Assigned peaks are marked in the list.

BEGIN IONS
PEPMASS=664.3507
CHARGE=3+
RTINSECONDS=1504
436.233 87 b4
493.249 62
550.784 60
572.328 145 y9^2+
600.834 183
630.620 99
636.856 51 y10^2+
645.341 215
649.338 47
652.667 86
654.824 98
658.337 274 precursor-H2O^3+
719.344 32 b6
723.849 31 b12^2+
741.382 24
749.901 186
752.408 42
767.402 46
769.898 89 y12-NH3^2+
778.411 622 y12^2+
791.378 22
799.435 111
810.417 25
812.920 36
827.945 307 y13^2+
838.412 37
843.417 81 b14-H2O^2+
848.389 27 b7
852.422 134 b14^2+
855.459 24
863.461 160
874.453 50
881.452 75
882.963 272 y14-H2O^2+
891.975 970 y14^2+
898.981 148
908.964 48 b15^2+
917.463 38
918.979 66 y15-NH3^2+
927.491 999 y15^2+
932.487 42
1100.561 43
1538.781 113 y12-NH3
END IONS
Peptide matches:
- HAQVPE[Carbamidomethyl]EARELEKELR, moderate
Observed mass: 1990.030 Da

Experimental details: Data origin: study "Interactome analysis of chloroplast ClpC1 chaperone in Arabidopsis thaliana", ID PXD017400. In terms of species, the sample is from Arabidopsis thaliana. Experimental condition: material: rosette leaf, StrepTactin affinity eluate. Digestion protease: trypsin. MS instrument: Q Exactive.